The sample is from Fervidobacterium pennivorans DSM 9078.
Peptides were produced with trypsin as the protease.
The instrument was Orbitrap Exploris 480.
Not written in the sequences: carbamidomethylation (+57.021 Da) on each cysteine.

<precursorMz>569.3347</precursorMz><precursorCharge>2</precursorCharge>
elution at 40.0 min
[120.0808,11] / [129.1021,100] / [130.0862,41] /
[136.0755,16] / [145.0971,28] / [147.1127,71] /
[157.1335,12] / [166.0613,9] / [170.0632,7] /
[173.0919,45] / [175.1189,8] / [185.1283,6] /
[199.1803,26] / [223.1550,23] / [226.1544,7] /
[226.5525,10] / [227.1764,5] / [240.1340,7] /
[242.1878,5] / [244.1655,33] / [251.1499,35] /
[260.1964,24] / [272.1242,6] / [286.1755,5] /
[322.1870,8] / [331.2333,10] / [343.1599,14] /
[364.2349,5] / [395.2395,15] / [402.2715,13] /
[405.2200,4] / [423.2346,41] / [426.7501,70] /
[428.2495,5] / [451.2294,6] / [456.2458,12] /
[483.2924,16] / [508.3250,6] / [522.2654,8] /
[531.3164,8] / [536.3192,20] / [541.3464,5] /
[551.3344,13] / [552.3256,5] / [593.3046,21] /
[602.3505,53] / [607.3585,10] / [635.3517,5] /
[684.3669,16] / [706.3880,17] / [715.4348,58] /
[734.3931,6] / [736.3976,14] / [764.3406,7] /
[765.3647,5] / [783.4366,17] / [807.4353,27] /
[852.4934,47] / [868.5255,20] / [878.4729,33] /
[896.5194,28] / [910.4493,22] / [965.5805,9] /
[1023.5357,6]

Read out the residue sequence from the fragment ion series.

The neutral mass of the precursor (m/z 569.3347, 2+) is 1136.655 Da.

Stepping through the y ions from the C-terminus, beginning from water plus a proton (19.018):
y1 147.1127: +128.0949 = K
y2 260.1964: +113.0837 = L/I
y3 331.2333: +71.0369 = A
y4 402.2715: +71.0382 = A
y5 531.3164: +129.0449 = E
y6 602.3505: +71.0341 = A
y7 715.4348: +113.0843 = L/I
y8 852.4934: +137.0586 = H
y9 965.5805: +113.0871 = L/I
Gap between the last y ion and the whole peptide (MH+): 172.08 = a gap (could be A + T, in either order)

The b ions, taken from the N-terminus, build up from a proton (1.007):
b2 173.0919: +172.0846 = a gap (could be A + T, in either order)
b3 286.1755: +113.0836 = L/I
b4 423.2346: +137.0591 = H
b5 536.3192: +113.0846 = L/I
b6 607.3585: +71.0393 = A
b7 736.3976: +129.0391 = E
b8 807.4353: +71.0377 = A
b9 878.4729: +71.0376 = A
How far from the last b ion to MH+ minus water? 241.18 = a gap (could be K + L/I, in either order)

What the steps support is {172.0846}LHLAEAALK; they leave the rest open. L stands for leucine or isoleucine, which have the same mass.

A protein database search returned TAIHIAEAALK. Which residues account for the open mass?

TA weighs 172.085, for the gap of 172.0846.
The peptide's calculated mass is 1136.655 Da.

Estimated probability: 0.99
Explained peaks: 129.1021 [y1-H2O] | 130.0862 [y1-NH3] | 145.0971 [a2] | 147.1127 [y1] | 157.1335 [internal-AI-CO] | 173.0919 [b2] | 185.1283 [internal-AI] | 223.1550 [internal-IH-CO] | 242.1878 [y2-H2O] | 251.1499 [internal-IH] | 260.1964 [y2] | 272.1242 [internal-AEA] | 286.1755 [b3] | 322.1870 [internal-AIH] | 331.2333 [y3] | 343.1599 [internal-AEAA] | 364.2349 [internal-IHI] | 395.2395 [a4] | 402.2715 [y4] | 405.2200 [b4-H2O] | 423.2346 [b4] | 426.7501 [y8 2+] | 451.2294 [internal-HIAE] | 483.2924 [y9 2+] | 508.3250 [a5] | 531.3164 [y5] | 536.3192 [b5] | 602.3505 [y6] | 607.3585 [b6] | 715.4348 [y7] | 736.3976 [b7] | 807.4353 [b8] | 852.4934 [y8] | 878.4729 [b9] | 965.5805 [y9]